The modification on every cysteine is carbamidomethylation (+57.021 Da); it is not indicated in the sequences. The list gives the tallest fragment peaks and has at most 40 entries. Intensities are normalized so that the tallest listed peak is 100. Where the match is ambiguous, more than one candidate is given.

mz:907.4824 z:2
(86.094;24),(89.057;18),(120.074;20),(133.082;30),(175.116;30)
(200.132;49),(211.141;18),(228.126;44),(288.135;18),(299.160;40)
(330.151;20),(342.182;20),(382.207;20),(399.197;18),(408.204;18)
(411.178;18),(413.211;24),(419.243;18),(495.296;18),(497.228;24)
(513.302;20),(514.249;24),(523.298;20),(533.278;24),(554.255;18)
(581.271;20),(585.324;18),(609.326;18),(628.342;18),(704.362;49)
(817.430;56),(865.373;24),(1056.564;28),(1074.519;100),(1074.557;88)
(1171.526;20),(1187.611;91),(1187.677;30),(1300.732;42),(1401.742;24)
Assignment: NLANTLIQELGNNPFR (fairly confident)
Mods: none; Calculated monoisotopic mass: 1812.9482 Da; Error: +1.1 ppm; Backbone bonds with an ion: 8 of 15
Labelled peaks: 175.12 = y1, 419.24 = y3, 533.28 = y4, 817.43 = y7, 1074.52 = y9, 1187.61 = y10, 1401.74 = y12, 413.21 = b4, 514.25 = b5, 497.23 = b5-NH3, 609.33 = b6-H2O, 399.20 = int LGNN, 86.09 = immonium L/I

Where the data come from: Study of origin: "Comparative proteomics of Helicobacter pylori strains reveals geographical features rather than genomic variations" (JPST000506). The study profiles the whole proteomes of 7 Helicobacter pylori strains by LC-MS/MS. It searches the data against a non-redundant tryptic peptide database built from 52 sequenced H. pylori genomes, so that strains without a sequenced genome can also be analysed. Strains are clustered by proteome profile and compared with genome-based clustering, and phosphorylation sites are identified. The sample: organism: Helicobacter pylori. Proteins were subjected to digestion with trypsin.